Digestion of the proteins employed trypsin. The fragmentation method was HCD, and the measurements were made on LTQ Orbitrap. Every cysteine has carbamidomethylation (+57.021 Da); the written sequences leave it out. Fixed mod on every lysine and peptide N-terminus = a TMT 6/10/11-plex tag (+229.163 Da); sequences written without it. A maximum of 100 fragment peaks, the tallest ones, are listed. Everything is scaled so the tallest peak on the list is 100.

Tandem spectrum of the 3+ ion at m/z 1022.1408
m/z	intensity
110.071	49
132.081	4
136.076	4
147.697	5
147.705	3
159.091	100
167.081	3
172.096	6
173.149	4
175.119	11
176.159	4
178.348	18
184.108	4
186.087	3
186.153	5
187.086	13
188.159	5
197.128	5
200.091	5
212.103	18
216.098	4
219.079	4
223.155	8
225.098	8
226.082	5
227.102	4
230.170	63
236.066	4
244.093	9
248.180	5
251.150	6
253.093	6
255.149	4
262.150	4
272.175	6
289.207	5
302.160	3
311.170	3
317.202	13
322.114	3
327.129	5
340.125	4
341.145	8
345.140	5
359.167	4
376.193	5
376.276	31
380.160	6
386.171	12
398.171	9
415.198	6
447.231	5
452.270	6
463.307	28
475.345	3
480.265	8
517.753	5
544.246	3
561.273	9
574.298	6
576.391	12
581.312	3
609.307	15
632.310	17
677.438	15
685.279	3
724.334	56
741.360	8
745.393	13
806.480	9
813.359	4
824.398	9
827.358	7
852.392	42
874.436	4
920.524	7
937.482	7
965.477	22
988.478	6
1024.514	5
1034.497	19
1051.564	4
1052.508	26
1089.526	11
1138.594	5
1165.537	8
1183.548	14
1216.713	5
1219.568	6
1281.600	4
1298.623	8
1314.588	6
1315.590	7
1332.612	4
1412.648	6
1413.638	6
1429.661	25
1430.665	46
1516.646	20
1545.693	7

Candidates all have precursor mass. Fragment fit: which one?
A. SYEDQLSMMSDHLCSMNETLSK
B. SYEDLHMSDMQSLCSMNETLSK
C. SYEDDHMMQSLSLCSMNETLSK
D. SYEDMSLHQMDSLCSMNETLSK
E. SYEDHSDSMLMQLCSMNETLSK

A: SYEDQLSMMSDHLCSMNETLSK. Ion matches (b and y): 20 for A, 14 for B, 14 for C, 14 for D and 14 for E.

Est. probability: 0.99
Annotated peaks: cleaved tag 230.170, b4 724.334, Imm-H 110.071, b5 852.392, y1 376.276, y2 463.307, b7 1052.508, b6 965.477, b11 1516.646, b7-H2O 1034.497, b3 609.307, y4 677.438, b8 1183.548, b1 317.202, y3 576.391, int DQ 244.093, a5 824.398, y5 806.480, y9 1298.623, y2-H2O 2+ 223.155, b2 480.265, b8-H2O 1165.537, int DH-CO 225.098, b12 2+ 827.358, y6 920.524, a6 937.482, b9 isotope 1315.590, int DH 253.093, int HL 251.150, b9 1314.588, a2 452.270, y8 1138.594, int NET-H2O 327.129, a7 1024.514, a1 289.207, int NET 345.140, y7 1051.564, int SDH 340.125, Imm-Y 136.076, int SM 219.079, int DQ-CO 216.098, y9-NH3 1281.600, int SDH-H2O 322.114, a3 581.312